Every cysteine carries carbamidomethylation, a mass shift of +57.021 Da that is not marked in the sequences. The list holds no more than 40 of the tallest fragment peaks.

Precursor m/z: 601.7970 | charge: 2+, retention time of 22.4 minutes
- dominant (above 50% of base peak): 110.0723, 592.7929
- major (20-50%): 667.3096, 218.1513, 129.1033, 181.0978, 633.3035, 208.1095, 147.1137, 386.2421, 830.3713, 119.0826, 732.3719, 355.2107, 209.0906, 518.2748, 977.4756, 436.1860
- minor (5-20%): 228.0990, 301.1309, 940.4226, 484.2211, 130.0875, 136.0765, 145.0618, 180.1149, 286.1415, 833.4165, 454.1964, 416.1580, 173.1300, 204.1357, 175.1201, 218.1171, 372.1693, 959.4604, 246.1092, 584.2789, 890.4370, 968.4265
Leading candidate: QPSGTVDYHAK, probability 99%
PTMs: none
Explained intensity: 77%
Bonds covered: 9 of 10
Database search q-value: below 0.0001
Protein match: Squalene epoxidase ERG1 (ERG1, Q92206)
Location: 184-194
Taxon: Candida albicans
Measured neutral mass: 1201.579 Da
Residues whose order the peaks leave open: Q1-P2
Fragment ions:
  110.07 imm(H)
  129.10 y1-H2O
  130.09 y1-NH3
  136.08 imm(Y)
  145.06 int SG
  147.11 y1
  208.11 b2-H2O
  209.09 b2-NH3
  218.15 y2
  228.10 int SGT-H2O
  246.11 int SGT
  301.13 int YH
  355.21 y3
  372.17 int YHA
  416.16 int DYH
  454.20 b5-NH3
  484.22 b9-H2O++
  518.27 y4
  592.79 precursor-H2O++
  633.30 y5
  667.31 b7-H2O
  732.37 y6
  830.37 b8-H2O
  833.42 y7
  890.44 y8
  959.46 y9-H2O
  977.48 y9

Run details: The sample analysed here came from Candida albicans. Experimental condition: material: isolated mitochondria; extract: FASP trypsin digest. Proteolytic enzyme: trypsin. The spectra come from LTQ Orbitrap Elite, and fragmentation was by HCD.